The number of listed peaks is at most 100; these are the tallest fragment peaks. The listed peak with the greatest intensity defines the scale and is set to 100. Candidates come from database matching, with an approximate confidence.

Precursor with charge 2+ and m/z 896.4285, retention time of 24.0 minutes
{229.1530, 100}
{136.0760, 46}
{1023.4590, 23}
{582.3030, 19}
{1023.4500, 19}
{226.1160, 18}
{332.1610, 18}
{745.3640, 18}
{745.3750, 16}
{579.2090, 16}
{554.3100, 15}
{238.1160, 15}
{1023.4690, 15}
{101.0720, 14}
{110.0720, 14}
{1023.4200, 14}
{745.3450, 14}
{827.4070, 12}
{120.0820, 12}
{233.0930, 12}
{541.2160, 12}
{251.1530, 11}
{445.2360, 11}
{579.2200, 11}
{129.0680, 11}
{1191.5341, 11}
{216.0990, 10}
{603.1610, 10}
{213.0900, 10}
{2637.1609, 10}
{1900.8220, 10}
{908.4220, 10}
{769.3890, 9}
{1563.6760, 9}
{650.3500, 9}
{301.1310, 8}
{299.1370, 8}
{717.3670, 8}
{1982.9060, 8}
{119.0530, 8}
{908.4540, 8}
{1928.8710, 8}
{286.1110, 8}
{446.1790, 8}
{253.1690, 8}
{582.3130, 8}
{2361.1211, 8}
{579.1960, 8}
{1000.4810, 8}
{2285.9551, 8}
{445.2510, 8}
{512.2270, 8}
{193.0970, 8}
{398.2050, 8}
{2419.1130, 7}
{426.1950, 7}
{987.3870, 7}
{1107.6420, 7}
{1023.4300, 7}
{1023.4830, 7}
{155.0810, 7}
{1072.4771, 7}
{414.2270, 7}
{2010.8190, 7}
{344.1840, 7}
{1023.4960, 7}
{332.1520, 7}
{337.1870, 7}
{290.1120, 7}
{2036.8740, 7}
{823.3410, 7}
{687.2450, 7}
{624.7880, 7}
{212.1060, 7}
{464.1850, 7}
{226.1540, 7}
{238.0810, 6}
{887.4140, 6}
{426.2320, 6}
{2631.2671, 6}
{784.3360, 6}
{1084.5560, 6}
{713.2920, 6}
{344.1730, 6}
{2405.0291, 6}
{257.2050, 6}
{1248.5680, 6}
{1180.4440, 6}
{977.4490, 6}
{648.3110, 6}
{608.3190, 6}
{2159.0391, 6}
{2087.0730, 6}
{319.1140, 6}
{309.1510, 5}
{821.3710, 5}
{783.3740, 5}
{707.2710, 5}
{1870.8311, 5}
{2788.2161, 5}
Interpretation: PAYLHYYDPAGAEDPL
Assignment confidence: very strong
Not ruled out: none
Modifications: none
Elemental formula: C84H114N18O26
Precursor error: +15.2 ppm
Share of listed intensity explained: 34%
Backbone bonds with an ion: 10 of 15
Measured neutral mass: 1790.842 Da
Fragment ions:
229.1530  y2
344.1840  y3
332.1610  b3
445.2510  b4
582.3030  b5
745.3640  b6
908.4220  b7
1023.4590  b8
512.2270  b8++
1191.5341  b10
1248.5680  b11
624.7880  b11++
1563.6760  b14
554.3100  a5
717.3670  a6
887.4140  p-H2O++
426.1950  int PAGAE
579.2200  int HYYD
110.0720  immonium H
136.0760  immonium Y

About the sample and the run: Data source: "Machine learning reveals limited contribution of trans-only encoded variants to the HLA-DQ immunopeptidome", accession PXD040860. The sample was taken from Homo sapiens. These peptides were analyzed without prior protease digestion. Recorded on TripleTOF 5600.